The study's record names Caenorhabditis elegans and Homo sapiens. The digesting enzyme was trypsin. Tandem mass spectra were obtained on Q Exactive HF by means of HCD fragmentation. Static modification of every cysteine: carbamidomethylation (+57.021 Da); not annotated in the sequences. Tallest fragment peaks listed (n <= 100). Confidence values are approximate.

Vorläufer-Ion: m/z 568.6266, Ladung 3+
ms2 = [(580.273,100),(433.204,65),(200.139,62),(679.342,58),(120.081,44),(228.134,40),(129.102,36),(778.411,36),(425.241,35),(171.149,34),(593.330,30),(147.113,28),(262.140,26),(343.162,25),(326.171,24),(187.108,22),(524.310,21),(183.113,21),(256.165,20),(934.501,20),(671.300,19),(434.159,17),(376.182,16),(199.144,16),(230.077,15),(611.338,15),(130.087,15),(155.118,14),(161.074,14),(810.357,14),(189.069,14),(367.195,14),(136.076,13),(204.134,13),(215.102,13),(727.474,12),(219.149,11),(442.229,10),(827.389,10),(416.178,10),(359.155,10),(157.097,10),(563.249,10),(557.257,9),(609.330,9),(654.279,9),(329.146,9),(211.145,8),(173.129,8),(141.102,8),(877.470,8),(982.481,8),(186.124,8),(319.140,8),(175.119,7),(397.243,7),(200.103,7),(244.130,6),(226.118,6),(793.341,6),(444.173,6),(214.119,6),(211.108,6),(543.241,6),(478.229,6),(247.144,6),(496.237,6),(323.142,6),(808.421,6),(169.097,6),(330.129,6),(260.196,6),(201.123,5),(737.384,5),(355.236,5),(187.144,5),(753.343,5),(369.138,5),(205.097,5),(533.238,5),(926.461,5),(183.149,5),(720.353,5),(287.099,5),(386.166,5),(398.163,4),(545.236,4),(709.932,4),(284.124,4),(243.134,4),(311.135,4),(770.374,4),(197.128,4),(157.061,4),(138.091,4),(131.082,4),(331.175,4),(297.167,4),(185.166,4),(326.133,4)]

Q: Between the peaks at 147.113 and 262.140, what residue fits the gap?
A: The distance between the peaks is 115.027, which fits the residue mass of aspartate (D), 115.027.

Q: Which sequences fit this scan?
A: NLDVDNVGVVVFGNDK - 99%

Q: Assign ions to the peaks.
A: 120.081 (imm. F); 129.102 (y1-18); 130.087 (y1-17); 147.113 (y1); 157.097 (VG internal); 171.149 (VV-28 internal); 186.124 (NV-28 internal); 187.108 (DV-28 internal); 199.144 (VV internal); 200.139 (a2); 205.097 (FG internal); 211.108 (b2-17); 214.119 (NV internal); 215.102 (DV internal); 219.149 (VF-28 internal); 228.134 (b2); 230.077 (DN internal); 244.130 (y2-18); 247.144 (VF internal); 256.165 (VGV internal); 262.140 (y2); 287.099 (GND internal); 319.140 (FGN internal); 326.133 (b3-17); 329.146 (VDN internal); 330.129 (DVD internal); 343.162 (b3); 355.236 (VGVV internal); 359.155 (y3-17); 376.182 (y3); 386.166 (DNVG internal); 416.178 (y4-17); 433.204 (y4); 442.229 (b4); 444.173 (DVDN internal); 557.257 (b5); 563.249 (y5-17); 580.273 (y5); 654.279 (b6-17); 671.300 (b6); 679.342 (y6); 753.343 (b7-17); 770.374 (b7); 778.411 (y7); 810.357 (b8-17); 827.389 (b8); 926.461 (b9); 934.501 (y9)

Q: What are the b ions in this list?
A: b2, b3, b4, b5, b6, b7, b8 and b9.

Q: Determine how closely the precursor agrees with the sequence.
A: Error in ppm: +3.1 (calculated m/z 568.6248).

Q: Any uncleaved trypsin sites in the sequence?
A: No.